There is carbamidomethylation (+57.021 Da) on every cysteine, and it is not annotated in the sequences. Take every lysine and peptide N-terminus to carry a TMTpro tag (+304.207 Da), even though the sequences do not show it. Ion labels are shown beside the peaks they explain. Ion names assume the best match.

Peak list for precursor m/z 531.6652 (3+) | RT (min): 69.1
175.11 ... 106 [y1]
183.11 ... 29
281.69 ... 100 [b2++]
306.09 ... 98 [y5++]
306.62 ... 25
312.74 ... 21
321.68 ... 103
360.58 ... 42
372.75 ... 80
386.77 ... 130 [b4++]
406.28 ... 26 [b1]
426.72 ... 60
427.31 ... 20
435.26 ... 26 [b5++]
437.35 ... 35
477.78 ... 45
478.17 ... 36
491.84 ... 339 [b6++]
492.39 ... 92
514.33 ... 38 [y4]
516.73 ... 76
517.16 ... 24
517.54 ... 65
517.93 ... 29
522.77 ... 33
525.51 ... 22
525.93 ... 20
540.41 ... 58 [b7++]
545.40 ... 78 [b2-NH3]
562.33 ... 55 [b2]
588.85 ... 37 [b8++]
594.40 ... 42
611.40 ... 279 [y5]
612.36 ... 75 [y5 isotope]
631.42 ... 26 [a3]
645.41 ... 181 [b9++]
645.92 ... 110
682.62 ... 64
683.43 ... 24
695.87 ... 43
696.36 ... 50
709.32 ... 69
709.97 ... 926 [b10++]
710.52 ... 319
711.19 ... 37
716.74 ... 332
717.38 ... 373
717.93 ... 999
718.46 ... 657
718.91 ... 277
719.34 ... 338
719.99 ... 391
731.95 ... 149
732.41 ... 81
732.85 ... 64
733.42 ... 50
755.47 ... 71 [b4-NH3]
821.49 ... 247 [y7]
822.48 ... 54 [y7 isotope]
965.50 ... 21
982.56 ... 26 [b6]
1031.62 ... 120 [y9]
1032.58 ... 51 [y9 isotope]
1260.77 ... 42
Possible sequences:
1) TRPLPLPPLER (99%)
Molecular formula: C67[13C]7H126N18[15N]2O18; Mass error: +0.2 ppm; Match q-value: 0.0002; Organism: Streptomyces formicae; Measured neutral mass: 1591.974 Da; Order not fixed by the main ion series: P3-L4

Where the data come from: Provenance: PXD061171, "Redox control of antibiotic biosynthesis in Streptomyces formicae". The sample was obtained from Streptomyces formicae. Conditions of this sample: material: whole-cell biomass; medium: SFM agar; time: 5 days growth. Enzyme: trypsin. Fragmentation was carried out by CID, with Orbitrap Eclipse as the instrument. Fragments were measured at unit resolution, so match them within 0.5 m/z.